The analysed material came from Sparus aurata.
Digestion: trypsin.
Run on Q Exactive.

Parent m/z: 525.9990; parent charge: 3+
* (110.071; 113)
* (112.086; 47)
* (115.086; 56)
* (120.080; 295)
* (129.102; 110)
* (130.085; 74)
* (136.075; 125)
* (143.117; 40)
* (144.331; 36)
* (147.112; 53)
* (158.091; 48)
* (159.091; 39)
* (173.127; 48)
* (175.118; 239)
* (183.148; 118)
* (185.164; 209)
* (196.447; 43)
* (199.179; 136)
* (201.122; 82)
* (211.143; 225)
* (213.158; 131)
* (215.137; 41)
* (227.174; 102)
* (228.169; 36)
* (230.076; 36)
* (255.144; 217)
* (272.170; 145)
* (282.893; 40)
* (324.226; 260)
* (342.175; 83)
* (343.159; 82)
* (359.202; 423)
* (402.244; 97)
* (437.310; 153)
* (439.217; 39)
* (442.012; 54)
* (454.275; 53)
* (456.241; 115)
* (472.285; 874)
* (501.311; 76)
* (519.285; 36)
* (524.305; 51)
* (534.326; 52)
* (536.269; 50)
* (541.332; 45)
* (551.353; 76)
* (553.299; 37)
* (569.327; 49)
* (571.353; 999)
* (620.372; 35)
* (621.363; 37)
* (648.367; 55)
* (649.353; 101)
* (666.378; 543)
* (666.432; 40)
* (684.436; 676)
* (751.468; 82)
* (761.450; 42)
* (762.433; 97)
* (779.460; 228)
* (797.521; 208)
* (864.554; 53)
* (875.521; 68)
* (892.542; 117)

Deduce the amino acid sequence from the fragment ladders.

The precursor at m/z 525.9990, charge 3+, has a neutral mass of 1574.975 Da.

The y ions, taken from the C-terminus, build up from water plus a proton (19.018):
y1 175.118: +156.100 = R
y2 272.170: +97.052 = P
y3 359.202: +87.032 = S
y4 472.285: +113.083 = L/I
y5 571.353: +99.068 = V
y6 684.436: +113.083 = L/I
y7 797.521: +113.085 = L/I
From the final y ion to the full peptide (MH+): 778.46 = a stretch that the mass alone does not identify

Reading the b ions from the N-terminus, with a proton (1.007) as the start:
b2 211.143: +210.136 = a gap that fits L/I + P (order open)
b3 324.226: +113.083 = L/I
b4 437.310: +113.084 = L/I
b5 551.353: +114.043 = N
b6 666.378: +115.025 = D
b7 779.460: +113.082 = L/I
b8 892.542: +113.082 = L/I

So far the sequence reads <gap 210.136>LLNDLLLVLSPR, with masses in place of the unread parts. L stands for leucine or isoleucine, which have the same mass.

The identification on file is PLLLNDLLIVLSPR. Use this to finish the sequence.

210.136 Da is PL, whose residues add up to 210.137.
Whole peptide: calculated 1574.976 Da, measured 1574.975.

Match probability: 0.99
Labelled peaks:
- imm R-NH3, 112.086
- y1-NH3, 158.091
- internal-LS-CO, 173.127
- y1, 175.118
- a2, 183.148
- internal-IV-CO, 185.164
- internal-LL-CO, 199.179
- internal-LS, 201.122
- b2, 211.143
- internal-IV, 213.158
- internal-LL, 227.174
- internal-ND, 230.076
- y2-NH3, 255.144
- y2, 272.170
- b3, 324.226
- y3-NH3, 342.175
- internal-LND, 343.159
- y3, 359.202
- b4, 437.310
- y4-H2O, 454.275
- internal-LLND, 456.241
- y4, 472.285
- b5-NH3, 534.326
- b5, 551.353
- y5, 571.353
- b6-H2O, 648.367
- b6-NH3, 649.353
- b6, 666.378
- y6-H2O, 666.432
- y6, 684.436
- a7, 751.468
- b7-H2O, 761.450
- b7-NH3, 762.433
- b7, 779.460
- y7, 797.521
- a8, 864.554
- b8-NH3, 875.521
- b8, 892.542